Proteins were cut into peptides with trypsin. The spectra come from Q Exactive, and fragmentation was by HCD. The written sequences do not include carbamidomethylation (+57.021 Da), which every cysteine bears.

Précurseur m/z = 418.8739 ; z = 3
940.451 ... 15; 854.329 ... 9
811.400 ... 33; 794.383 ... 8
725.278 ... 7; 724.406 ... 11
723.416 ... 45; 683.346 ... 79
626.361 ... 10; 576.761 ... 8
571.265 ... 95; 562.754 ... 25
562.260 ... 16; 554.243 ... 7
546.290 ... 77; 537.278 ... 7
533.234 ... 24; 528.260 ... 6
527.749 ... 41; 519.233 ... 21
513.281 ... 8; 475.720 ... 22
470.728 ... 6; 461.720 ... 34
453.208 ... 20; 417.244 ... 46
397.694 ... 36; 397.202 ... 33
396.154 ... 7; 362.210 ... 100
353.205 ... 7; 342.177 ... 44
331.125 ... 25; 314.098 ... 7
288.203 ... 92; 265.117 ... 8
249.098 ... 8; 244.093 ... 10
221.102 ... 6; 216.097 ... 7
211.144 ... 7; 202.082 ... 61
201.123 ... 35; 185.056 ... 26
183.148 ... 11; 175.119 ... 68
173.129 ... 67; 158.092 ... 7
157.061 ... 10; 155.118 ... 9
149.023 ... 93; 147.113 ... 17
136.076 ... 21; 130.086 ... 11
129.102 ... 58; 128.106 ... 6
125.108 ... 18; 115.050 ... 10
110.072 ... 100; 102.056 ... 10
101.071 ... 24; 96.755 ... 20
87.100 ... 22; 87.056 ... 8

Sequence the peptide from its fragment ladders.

For the precursor at m/z 418.8739 in charge state 3+, the neutral mass is 1253.600 Da.

y ions: C-terminus first, starting mass water plus a proton (19.018):
y1 175.119: +156.101 = R
y2 288.203: +113.084 = L/I
y3 417.244: +129.041 = E
y4 546.290: +129.046 = E
y5 683.346: +137.056 = H
y6 811.400: +128.054 = Q
y7 940.451: +129.051 = E
Last y ion to whole peptide (MH+): 314.16 = a gap (could be K + W, or Q + W, in either order)

That gives {314.16}EQHEELR; these steps do not settle the rest. L = Leu or Ile.

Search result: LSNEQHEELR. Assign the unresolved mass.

The gap of 314.16 is LSN, calculated 314.159.
Peptide mass: 1253.600 Da (calculated).

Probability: 99%
Peak identities:
ion	m/z
y1	175.119
y2	288.203
y3	417.244
y4	546.290
y5	683.346
y5(2+)	342.177
y6	811.400
y7	940.451
y7(2+)	470.728
y8(2+)	527.749
y9(2+)	571.265
b2	201.123
y1-NH3	158.092
y6-NH3	794.383
y6-H2O(2+)	397.202
y6-NH3(2+)	397.694
y7-H2O(2+)	461.720
y8-NH3(2+)	519.233
y9-H2O(2+)	562.260
y9-NH3(2+)	562.754
a2	173.129
int. SN	202.082
int. NE-CO	216.097
int. NE	244.093
int. SNE	331.125
int. HEE	396.154
imm N	87.056
imm Q	101.071
imm E	102.056
imm H	110.072